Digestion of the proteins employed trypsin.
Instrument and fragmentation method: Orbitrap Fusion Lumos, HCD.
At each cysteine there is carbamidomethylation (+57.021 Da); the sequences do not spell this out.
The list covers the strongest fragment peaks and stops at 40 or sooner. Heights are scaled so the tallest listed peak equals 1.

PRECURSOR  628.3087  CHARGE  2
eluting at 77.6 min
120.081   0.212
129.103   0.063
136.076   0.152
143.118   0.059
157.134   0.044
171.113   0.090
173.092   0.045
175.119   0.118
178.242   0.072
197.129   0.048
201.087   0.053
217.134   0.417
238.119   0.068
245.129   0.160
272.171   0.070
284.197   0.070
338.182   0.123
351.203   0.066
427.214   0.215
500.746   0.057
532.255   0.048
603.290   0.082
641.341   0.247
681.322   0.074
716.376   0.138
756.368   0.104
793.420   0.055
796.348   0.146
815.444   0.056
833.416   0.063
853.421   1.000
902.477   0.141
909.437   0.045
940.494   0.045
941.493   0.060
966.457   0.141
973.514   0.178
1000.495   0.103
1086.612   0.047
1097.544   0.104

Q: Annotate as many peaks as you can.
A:
| m/z | ion |
|---|---|
| 175.119 | y1 +R |
| 641.341 | y5 |
| 756.368 | y6 +D |
| 853.421 | y7 +P |
| 427.214 | y7 2+ |
| 1000.495 | y8 +F |
| 500.746 | y8 2+ |
| 1097.544 | y9 +P |
| 238.119 | b3-H2O |
| 217.134 | internal PF-CO |
| 245.129 | internal PF |
| 120.081 | imm(F) |
| 136.076 | imm(Y) |

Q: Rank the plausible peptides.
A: GTPFPDGYVFR (99%)
Likely interfering peptide: VAIASVLAMEPR, 2+, precursor 628.86. Ions: b2 171.113, y2 272.171, b3 284.197, y4 532.255, y5 603.290, y6 716.376, y7 815.444, y8 902.477, y9 973.514